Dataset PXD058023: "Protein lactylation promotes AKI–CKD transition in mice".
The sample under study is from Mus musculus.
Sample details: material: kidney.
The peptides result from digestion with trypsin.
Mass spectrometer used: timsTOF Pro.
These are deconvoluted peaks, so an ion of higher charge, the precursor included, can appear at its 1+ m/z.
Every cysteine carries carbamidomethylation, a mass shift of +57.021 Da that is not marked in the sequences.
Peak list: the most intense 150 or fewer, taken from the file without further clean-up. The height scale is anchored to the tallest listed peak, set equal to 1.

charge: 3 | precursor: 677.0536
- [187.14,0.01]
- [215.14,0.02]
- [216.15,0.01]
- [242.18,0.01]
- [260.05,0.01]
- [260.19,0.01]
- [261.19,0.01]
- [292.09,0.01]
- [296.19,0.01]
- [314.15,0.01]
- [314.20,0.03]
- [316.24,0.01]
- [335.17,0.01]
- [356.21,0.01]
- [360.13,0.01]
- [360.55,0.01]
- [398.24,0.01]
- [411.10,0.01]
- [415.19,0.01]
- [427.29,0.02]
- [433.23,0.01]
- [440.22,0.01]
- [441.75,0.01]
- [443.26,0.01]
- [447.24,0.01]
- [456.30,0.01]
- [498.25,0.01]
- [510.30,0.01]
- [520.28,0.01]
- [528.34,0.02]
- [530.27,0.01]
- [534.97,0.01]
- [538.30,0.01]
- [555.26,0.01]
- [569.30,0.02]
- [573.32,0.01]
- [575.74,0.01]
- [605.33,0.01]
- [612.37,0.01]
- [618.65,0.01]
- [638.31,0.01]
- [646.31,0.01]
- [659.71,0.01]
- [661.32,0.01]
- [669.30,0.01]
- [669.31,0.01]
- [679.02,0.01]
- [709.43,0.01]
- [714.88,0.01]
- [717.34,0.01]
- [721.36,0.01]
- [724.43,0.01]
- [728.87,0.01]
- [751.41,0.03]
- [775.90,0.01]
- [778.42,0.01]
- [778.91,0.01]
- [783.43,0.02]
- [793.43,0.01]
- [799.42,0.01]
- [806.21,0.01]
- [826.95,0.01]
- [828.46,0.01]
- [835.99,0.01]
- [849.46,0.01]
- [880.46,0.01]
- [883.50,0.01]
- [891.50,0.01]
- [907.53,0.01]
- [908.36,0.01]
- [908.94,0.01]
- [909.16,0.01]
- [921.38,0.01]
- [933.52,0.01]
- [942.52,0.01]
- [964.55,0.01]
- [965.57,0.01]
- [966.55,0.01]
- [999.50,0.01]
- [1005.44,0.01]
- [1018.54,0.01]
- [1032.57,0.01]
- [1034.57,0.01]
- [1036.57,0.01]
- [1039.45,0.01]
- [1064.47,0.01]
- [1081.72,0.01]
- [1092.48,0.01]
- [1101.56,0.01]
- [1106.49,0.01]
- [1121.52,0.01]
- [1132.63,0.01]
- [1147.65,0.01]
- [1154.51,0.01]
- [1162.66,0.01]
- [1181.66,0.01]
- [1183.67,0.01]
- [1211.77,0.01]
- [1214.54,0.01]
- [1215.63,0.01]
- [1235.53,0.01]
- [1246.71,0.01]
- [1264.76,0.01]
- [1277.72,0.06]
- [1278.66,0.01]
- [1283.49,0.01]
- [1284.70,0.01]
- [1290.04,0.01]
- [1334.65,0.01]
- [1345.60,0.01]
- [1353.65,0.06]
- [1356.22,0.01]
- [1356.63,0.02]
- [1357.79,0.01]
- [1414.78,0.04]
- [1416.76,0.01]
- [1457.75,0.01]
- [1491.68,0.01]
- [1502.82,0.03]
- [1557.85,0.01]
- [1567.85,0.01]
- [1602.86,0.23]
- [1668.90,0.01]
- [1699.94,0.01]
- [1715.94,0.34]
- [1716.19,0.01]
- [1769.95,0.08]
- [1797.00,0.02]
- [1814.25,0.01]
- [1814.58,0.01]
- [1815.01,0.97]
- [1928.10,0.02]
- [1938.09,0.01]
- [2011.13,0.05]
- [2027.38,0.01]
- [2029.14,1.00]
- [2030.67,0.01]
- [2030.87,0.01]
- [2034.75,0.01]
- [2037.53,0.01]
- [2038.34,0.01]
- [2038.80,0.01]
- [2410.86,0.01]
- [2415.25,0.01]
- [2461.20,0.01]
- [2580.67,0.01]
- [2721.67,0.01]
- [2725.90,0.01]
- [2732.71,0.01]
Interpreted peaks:
m/z 187.14: a2
m/z 215.14: b2
m/z 242.18: y2-H2O
m/z 260.19: y2
m/z 296.19: b3-H2O
m/z 314.20: b3
m/z 398.24: int GQIV
m/z 427.29: b4
m/z 441.75: y7^2
m/z 528.34: b5
m/z 569.30: y5
m/z 709.43: int PGQIVK(hib)
m/z 751.41: y13^2
m/z 783.43: y6
m/z 849.46: y15-H2O^2
m/z 933.52: b17-NH3^2
m/z 964.55: y17^2
m/z 1034.57: b10
m/z 1147.65: b11
m/z 1162.66: y10-H2O
m/z 1246.71: b12
m/z 1277.72: y11
m/z 1414.78: y12
m/z 1602.86: y14
m/z 1715.94: y15
m/z 1769.95: b16
m/z 1797.00: y16-H2O
m/z 1815.01: y16
m/z 1928.10: y17
m/z 2029.14: precursor
First choice: TIVITSHPGQIVK(hib)HGDIK
Match probability: 0.90
Other contenders: none
Elemental formula: C91H153N25O27; Mass error: +1.1 ppm; Share of listed intensity explained: 84%; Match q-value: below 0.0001; Source protein: DnaJ homolog subfamily A member 1 (Dnaja1, P63037); Protein positions: 284-301; Precursor neutral mass: 2028.139 Da; Stretches of unproven order: P8-Q10, H14-D16, I17-K18